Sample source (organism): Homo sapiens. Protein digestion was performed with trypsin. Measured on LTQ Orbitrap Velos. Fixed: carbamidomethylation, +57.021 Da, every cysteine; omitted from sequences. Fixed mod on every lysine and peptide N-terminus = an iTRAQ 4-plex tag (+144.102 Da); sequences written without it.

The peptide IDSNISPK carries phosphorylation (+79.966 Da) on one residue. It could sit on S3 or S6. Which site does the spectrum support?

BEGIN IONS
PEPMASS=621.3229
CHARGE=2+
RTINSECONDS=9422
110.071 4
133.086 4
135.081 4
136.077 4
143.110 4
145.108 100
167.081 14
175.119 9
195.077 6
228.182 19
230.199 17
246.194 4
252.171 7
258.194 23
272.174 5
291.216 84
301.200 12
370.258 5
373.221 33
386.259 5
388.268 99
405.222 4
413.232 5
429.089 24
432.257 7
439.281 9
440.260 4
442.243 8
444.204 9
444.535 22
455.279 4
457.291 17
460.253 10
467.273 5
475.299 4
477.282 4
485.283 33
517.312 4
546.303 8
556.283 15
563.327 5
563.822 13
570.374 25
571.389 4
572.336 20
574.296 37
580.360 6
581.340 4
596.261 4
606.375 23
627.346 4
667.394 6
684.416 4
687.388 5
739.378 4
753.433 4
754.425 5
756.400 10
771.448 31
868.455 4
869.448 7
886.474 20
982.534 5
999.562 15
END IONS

The answer is S6, corresponding to IDSNIS(ph)PK. Modification at S6 explains b3 at 460.253 and b4 at 574.296; modification at S3 does not.

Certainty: 99%
Peaks accounted for:
291.216 y1
388.268 y2
258.194 b1
373.221 b2
460.253 b3
574.296 b4
370.258 y2-H2O
457.291 y3-H3PO4
570.374 y4-H3PO4
684.416 y5-H3PO4
771.448 y6-H3PO4
886.474 y7-H3PO4
442.243 b3-H2O
556.283 b4-H2O
756.400 b6-H3PO4
230.199 a1
432.257 a3
546.303 a4
572.336 prec-H3PO4++
145.108 cleaved tag